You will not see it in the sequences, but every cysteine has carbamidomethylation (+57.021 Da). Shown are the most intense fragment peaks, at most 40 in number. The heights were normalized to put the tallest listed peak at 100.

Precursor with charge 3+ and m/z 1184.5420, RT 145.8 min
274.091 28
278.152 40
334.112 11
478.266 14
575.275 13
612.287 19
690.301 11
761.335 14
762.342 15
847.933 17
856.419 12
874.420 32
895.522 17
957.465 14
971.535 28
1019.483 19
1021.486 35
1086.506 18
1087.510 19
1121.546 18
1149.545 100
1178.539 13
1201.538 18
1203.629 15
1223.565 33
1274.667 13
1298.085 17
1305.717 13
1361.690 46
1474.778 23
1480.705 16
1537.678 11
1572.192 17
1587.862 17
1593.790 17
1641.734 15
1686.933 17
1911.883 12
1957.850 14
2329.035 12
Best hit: FRCPEALFQPSFLGMESCGIHETTYNSIMK picked at isotope +1 - 80%
Precursor neutral mass: 3550.604 Da (M+1 peak)
Fragment assignments: {"b9+": 1149.545, "y2+": 278.152, "b8+": 1021.486, "y10+": 1223.565, "b7+": 874.420, "y9+ isotope": 1087.510, "y10++": 612.287, "y21++": 1201.538, "a9+": 1121.546, "y9+": 1086.506, "b27-NH3++": 1572.192, "b13+": 1593.790, "b12+": 1480.705, "b6+ isotope": 762.342, "y4+": 478.266, "y17+": 1957.850, "b6+": 761.335, "y8+": 957.465, "p-NH3+++": 1178.539, "b9++": 575.275, "y7+": 856.419, "b5+": 690.301}

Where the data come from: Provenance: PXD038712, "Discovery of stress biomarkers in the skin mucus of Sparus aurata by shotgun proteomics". Organism of origin: Sparus aurata. The protease used was trypsin. Mass spectrometer: Q Exactive.